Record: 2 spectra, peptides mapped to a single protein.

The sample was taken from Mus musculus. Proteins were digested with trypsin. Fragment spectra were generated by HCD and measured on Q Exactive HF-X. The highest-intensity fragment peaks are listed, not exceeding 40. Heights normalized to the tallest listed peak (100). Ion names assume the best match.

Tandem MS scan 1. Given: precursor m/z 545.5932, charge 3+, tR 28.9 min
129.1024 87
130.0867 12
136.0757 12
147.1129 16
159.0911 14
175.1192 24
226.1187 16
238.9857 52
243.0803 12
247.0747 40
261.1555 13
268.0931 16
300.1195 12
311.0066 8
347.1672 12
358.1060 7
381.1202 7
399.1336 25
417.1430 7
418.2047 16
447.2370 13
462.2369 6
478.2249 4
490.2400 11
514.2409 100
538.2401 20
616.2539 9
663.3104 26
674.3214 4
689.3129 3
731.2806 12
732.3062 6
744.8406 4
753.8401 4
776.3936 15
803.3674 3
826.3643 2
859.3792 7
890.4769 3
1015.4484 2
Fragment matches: 147.1129 y1 | 261.1555 y2 | 447.2370 y3 | 663.3104 y5 | 776.3936 y6 | 689.3129 y11++ | 753.8401 y12++ | 616.2539 b5 | 731.2806 b6 | 859.3792 b7 | 744.8406 b12++ | 129.1024 y1-H2O | 130.0867 y1-NH3 | 300.1195 b5-NH3++ | 478.2249 b8-NH3++ | 159.0911 imm W
Peptide: KENEDDKLTDWNK
Assignment confidence: 0.99
Alternatives: none

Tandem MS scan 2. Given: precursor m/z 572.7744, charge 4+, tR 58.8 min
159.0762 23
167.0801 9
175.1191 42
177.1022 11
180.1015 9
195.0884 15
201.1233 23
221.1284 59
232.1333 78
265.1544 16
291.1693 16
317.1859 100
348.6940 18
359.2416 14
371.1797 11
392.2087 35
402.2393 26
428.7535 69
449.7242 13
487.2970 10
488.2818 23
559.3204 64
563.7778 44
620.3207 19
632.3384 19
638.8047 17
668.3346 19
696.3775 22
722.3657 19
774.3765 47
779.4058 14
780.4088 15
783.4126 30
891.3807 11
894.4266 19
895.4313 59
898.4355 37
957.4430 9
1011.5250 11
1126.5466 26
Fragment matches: 175.1191 y1 | 359.2416 y3 | 488.2818 y4 | 559.3204 y5 | 696.3775 y6 | 348.6940 y6++ | 783.4126 y7 | 392.2087 y7++ | 898.4355 y8 | 449.7242 y8++ | 1011.5250 y9 | 1126.5466 y10 | 563.7778 y10++ | 620.3207 y11++ | 722.3657 y13++ | 159.0762 b2
Peptide: TGPMGHTYGFIDLDSHAEALR
Assignment confidence: 0.99
Alternatives: none

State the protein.
RNA binding motif protein 6 (Rbm6, S4R1W5).

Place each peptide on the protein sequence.
TGPMGHTYGFIDLDSHAEALR (691-711), KENEDDKLTDWNK (937-949).

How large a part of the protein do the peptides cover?
34 of 1118 residues, which is 3%.